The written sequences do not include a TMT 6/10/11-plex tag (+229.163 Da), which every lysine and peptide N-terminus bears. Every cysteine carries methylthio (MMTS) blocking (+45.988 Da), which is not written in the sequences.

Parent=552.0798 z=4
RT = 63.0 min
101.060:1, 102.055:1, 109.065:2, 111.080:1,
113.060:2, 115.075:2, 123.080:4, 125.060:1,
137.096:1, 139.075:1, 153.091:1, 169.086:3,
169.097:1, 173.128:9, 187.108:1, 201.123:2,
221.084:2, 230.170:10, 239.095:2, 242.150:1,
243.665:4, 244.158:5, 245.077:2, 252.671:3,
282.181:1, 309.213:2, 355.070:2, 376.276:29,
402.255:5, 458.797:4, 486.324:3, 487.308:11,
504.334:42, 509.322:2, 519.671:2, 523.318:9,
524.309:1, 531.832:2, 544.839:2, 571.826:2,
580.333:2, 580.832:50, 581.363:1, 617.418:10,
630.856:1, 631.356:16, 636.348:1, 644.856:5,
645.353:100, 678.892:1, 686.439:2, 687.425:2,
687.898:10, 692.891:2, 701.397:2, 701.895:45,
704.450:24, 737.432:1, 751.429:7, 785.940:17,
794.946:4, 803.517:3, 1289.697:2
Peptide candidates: unidentified

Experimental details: This one is from Mus musculus. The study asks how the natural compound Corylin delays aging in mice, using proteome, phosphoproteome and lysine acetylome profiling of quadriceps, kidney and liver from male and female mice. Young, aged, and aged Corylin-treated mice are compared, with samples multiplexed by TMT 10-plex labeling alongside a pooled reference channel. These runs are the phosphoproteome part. Sample conditions: strain: C57BL/6J; material: quadriceps muscle; extract: TiO2 phosphopeptide enrichment (acetyl-lysine flow-through); sex: male; mixed groups: young, aged, aged + Corylin, pooled reference. The peptides come from proteins digested with trypsin. Spectra from Orbitrap Fusion Lumos.